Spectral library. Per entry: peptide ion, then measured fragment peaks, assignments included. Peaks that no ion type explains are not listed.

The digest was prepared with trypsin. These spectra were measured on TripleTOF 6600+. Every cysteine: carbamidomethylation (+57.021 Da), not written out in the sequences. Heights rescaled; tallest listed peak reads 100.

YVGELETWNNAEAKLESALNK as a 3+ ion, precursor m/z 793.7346
136.077:69 "immonium Y"
137.078:6 "immonium Y iso1"
235.144:62 "a2"
263.137:28 "b2"
286.143:9 "VGE internal"
320.163:6 "b3"
445.277:9 "y4"
449.204:23 "b4"
532.309:10 "y5"
785.895:9 "y14-17^2"
909.458:31 "y16^2"
965.995:35 "y17^2"
973.575:9 "y9"
1030.505:9 "y18^2"
1050.526:14 "y19-17^2"
1102.601:6 "y10"
1173.650:6 "y11"
1401.741:17 "y13"
1688.878:11 "y15"
2117.055:100 "y19"
Certainty: very strong, 99%

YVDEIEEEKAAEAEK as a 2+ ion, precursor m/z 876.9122
136.077:5 "immonium Y"
147.113:3 "y1"
235.143:5 "a2"
263.136:2 "b2"
276.156:2 "y2"
344.145:3 "VDE internal"
378.160:3 "b3"
476.244:2 "y4"
507.211:5 "b4"
547.269:2 "y5"
618.298:7 "y6"
620.292:2 "b5"
688.329:2 "y12^2"
745.841:5 "y13^2"
746.415:4 "y7"
1004.479:5 "y9"
1007.434:3 "b8"
1115.518:3 "y10-18"
1116.504:2 "y10-17"
1133.547:13 "y10"
1246.614:9 "y11"
1357.666:2 "y12-18"
1375.674:2 "y12"
1406.640:2 "b12"
1490.690:10 "y13"
1752.816:100 "precursor"
Certainty: very strong, 99%